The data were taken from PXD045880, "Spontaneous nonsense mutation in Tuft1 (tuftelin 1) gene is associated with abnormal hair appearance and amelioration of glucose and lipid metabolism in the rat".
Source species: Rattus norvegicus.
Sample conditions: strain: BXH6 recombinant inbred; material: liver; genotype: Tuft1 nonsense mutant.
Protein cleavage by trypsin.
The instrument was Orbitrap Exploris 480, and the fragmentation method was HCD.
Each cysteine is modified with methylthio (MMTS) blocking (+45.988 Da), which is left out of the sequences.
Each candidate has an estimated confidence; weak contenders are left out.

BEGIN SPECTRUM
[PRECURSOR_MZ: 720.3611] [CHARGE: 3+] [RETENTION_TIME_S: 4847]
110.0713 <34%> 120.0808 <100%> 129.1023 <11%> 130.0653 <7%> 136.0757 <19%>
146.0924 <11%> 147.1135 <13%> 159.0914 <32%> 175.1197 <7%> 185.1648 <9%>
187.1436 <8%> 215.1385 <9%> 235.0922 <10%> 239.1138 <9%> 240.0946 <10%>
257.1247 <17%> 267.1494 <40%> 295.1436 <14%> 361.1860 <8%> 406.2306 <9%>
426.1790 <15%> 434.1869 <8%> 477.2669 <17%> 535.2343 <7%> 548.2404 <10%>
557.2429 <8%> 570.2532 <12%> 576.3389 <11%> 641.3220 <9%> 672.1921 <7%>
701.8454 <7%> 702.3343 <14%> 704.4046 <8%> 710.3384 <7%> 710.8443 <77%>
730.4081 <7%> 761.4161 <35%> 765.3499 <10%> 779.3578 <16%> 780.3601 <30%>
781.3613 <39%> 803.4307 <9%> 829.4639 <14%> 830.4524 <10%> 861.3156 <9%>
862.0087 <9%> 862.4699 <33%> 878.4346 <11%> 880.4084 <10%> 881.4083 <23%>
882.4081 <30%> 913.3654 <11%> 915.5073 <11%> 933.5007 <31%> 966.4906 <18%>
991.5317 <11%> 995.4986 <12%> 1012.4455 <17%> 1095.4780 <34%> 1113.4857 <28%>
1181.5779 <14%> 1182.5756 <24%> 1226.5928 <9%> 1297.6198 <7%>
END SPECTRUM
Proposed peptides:
- CLAVHPDMVTIATGQVAGTTK: very high, 99%
Formula: C91H155N25O29S3; Matched intensity: 32%; Bonds covered: 12 of 20; Source protein: Echinoderm microtubule-associated protein-like 2 (Eml2, Q6P6T4); Location: 110-130; Protein's organism: Rattus norvegicus
Assignments: [(110.0713, "imm H"), (129.1023, "y1-18"), (147.1135, "y1"), (235.0922, "a2"), (406.2306, "y4"), (477.2669, "y5"), (548.2404, "b10-18^2"), (557.2429, "b10^2"), (570.2532, "b5"), (576.3389, "y6"), (704.4046, "y7"), (761.4161, "y8"), (862.4699, "y9"), (913.3654, "b8"), (915.5073, "y10-18"), (933.5007, "y10"), (1012.4455, "b9"), (1095.4780, "b10-18"), (1113.4857, "b10"), (1226.5928, "b11"), (1297.6198, "b12")]